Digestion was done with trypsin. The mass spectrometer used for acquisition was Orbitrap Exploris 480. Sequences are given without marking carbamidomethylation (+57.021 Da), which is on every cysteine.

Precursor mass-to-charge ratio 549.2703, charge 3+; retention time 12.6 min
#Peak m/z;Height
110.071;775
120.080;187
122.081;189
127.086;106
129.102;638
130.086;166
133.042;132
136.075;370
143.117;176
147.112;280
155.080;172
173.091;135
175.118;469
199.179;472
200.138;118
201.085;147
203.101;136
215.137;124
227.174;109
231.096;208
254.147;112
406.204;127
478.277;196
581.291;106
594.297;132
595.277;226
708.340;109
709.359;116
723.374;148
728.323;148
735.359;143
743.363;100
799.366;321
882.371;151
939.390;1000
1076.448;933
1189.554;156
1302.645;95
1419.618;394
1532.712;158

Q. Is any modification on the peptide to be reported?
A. No modifications to list.

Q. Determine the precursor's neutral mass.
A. The m/z less the proton mass (1.00728), all multiplied by 3, is 1644.789 Da.

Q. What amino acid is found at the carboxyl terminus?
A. R = arginine.

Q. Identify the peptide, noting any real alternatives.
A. LLTEIHGGACSTSSGR (confidence 99%)

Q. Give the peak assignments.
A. 110.071 is imm. H | 133.042 is imm. C(cam) | 175.118 is y1 | 199.179 is a2 | 203.101 is internal-TE-28 | 215.137 is internal-LT | 227.174 is b2 | 231.096 is internal-TE | 406.204 is y4 | 595.277 is y12^2 | 882.371 is y9 | 939.390 is y10 | 1076.448 is y11 | 1189.554 is y12 | 1419.618 is y14 | 1532.712 is y15

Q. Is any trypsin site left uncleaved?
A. No, none.

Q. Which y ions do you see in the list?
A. y1, y4, y9, y10, y11, y12, y14 and y15.